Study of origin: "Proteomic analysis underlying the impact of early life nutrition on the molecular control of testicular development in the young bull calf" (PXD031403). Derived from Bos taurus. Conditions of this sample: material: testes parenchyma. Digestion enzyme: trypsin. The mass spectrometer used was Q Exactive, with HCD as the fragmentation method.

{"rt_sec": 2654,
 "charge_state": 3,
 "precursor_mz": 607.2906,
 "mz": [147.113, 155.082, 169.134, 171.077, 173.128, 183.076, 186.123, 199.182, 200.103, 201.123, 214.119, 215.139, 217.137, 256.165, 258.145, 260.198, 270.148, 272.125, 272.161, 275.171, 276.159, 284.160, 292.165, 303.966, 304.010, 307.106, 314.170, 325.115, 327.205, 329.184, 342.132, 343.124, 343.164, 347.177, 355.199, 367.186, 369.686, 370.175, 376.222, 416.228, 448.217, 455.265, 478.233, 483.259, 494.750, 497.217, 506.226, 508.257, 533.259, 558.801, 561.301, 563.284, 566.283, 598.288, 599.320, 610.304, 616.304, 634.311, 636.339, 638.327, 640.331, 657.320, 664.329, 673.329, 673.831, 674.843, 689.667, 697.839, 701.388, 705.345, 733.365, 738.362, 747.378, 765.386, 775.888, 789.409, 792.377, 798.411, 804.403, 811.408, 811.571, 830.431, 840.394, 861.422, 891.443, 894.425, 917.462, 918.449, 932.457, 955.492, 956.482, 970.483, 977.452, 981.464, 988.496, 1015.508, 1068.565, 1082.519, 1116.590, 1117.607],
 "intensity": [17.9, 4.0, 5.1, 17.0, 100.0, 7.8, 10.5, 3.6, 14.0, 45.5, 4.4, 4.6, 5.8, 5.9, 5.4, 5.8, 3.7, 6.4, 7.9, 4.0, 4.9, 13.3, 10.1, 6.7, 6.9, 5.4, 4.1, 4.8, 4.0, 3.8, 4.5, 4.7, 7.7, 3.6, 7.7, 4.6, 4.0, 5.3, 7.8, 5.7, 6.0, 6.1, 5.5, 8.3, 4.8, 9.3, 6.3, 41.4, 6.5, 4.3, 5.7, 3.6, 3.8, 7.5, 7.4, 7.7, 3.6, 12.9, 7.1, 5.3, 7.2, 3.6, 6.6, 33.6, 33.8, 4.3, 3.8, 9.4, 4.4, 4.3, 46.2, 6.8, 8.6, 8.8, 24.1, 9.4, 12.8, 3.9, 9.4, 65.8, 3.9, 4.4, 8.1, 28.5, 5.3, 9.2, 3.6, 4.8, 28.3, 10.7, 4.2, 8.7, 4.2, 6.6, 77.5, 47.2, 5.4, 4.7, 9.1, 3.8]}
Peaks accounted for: 147.113 (y(1)); 217.137 (a(2)); 258.145 (y(2)-17); 275.171 (y(2)); 369.686 (b(6)^2+); 376.222 (y(3)); 497.217 (b(4)); 610.304 (b(5)); 636.339 (y(5)); 701.388 (y(6)-64); 738.362 (b(6)); 747.378 (y(6)-18); 765.386 (y(6)); 830.431 (y(7)-64); 894.425 (y(7)); 917.462 (y(8)-64); 981.464 (y(8)); 1082.519 (y(9))
Match: IMHDIQTSEEM[+15.9949]LTQK (highly likely, 90%)
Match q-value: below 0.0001
Precursor neutral mass: 1818.850 Da
Probably mixed in: SLAGVDYKPVSATGAEEK [z=3] - 201.123 (b(2)); 272.161 (b(3)); 276.159 (y(2)); 329.184 (b(4)); 533.259 (y(5)); 705.345 (y(7)); 792.377 (y(8)); 891.443 (y(9)); 988.496 (y(10)); 1116.590 (y(11))